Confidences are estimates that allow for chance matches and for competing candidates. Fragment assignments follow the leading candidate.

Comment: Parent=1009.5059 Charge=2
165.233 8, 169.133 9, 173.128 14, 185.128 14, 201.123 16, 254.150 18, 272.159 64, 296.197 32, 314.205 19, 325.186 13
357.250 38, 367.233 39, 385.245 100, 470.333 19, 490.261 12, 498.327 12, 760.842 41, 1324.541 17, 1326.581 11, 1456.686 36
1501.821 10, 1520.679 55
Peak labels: 173.128 (a2), 185.128 (internal LA), 201.123 (b2), 254.150 (internal PVG), 272.159 (internal SLA), 296.197 (b3-H2O), 314.205 (b3), 325.186 (internal PVGA), 357.250 (a4), 367.233 (b4-H2O), 385.245 (b4), 470.333 (a5), 490.261 (y5), 498.327 (b5), 760.842 (y15++), 1456.686 (y15-CH4SO), 1520.679 (y15)
Likeliest peptide: ISLALPVGAVM[Oxidation]NC[Carbamidomethyl]ADNTGAK
Confidence in the match: 90%
Monoisotopic mass: 2016.9972 Da
Mass error: -0.0 ppm
Intensity explained: 91%
Bond coverage: 5 of 19

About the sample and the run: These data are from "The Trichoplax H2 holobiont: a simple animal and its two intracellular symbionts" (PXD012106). The sample analysed here came from Trichoplax sp. H2. The sample: material: whole animals. Protein cleavage by trypsin. Setup: Q Exactive, HCD.